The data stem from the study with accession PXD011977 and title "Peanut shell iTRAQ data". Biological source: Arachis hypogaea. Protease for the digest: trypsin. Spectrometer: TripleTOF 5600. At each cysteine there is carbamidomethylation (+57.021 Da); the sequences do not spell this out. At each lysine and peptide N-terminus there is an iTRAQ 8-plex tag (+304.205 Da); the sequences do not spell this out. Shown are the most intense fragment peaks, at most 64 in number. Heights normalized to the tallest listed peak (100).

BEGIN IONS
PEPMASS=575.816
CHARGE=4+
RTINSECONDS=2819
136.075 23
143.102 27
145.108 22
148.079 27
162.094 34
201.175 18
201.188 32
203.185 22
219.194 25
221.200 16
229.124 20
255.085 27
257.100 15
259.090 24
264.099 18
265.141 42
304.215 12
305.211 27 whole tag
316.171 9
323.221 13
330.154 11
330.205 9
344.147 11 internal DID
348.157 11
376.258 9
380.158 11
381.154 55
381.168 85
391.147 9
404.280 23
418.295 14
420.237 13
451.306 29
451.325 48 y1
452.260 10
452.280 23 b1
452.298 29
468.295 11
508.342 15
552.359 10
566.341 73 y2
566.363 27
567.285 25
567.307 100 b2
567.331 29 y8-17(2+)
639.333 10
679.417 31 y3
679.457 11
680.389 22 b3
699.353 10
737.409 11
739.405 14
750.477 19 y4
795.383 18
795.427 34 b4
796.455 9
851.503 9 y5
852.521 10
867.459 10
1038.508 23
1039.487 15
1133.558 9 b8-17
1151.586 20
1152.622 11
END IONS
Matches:
- FDIDANGILSVTAIDK [0.99]
Modified residues: only the fixed ones
Calculated monoisotopic mass: 2299.2885 Da
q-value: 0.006
Precursor neutral mass: 2299.235 Da
Residues the ladder does not order: A5-V11